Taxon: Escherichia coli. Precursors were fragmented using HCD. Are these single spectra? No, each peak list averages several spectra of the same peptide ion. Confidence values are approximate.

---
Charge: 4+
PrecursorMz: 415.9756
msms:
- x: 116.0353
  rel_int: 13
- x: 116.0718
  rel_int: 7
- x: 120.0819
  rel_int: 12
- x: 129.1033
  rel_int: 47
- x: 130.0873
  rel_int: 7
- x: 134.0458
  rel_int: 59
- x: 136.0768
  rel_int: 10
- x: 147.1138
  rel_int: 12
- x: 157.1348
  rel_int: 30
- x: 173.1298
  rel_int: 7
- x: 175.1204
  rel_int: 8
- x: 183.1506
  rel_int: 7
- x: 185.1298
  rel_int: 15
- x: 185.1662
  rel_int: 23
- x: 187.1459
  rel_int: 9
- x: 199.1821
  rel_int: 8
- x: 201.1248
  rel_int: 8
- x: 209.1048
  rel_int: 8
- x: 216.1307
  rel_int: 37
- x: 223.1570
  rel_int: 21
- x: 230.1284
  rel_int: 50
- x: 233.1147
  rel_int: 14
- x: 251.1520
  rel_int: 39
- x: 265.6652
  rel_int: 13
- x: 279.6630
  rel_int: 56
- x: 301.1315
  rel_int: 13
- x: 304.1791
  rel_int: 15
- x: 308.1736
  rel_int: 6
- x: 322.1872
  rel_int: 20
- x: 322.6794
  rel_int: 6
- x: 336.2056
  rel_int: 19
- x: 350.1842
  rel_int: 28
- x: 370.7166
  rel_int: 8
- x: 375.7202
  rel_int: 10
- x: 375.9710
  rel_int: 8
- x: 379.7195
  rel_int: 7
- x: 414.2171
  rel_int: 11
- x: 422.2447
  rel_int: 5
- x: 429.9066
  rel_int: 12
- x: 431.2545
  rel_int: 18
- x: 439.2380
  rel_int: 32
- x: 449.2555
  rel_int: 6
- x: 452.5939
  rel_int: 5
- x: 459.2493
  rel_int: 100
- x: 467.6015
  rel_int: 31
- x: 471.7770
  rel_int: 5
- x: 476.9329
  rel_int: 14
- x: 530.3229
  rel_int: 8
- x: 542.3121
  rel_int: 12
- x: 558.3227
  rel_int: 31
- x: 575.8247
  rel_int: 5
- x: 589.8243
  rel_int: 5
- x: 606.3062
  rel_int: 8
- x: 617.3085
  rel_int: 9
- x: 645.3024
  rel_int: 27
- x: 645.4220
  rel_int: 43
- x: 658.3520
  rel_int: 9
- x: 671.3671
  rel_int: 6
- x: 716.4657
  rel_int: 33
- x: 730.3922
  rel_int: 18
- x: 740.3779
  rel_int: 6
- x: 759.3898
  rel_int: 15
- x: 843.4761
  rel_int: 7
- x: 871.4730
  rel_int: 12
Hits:
* HLAHVLSEKYHLVD - 99%
Modified residues: none
Elemental formula: C76H117N21O21
Calculated monoisotopic mass: 1659.8733 Da
Explained intensity: 57%
Backbone bonds with an ion: 10 of 13
Protein: Protein YciN (yciN, P0AB61)
Residues: 70-83
Species: Escherichia coli
Assignments:
m/z 116.0353: y1-H2O
m/z 134.0458: y1
m/z 136.0768: imm. Y
m/z 157.1348: int. LA-CO
m/z 173.1298: int. LS-CO
m/z 185.1298: int. LA
m/z 201.1248: int. LS
m/z 209.1048: int. AH
m/z 223.1570: a2
m/z 230.1284: b4++
m/z 233.1147: y2
m/z 251.1520: b2
m/z 279.6630: b5++
m/z 301.1315: int. YH
m/z 304.1791: b3-H2O
m/z 308.1736: int. AHV
m/z 322.1872: b3
m/z 336.2056: b6++
m/z 370.7166: b7-H2O++
m/z 379.7195: b7++
m/z 414.2171: int. YHL
m/z 431.2545: a4
m/z 439.2380: b11+++
m/z 459.2493: b4
m/z 476.9329: b12+++
m/z 530.3229: a5
m/z 542.3121: int. KYHL
m/z 558.3227: b5
m/z 589.8243: b10++
m/z 658.3520: b11++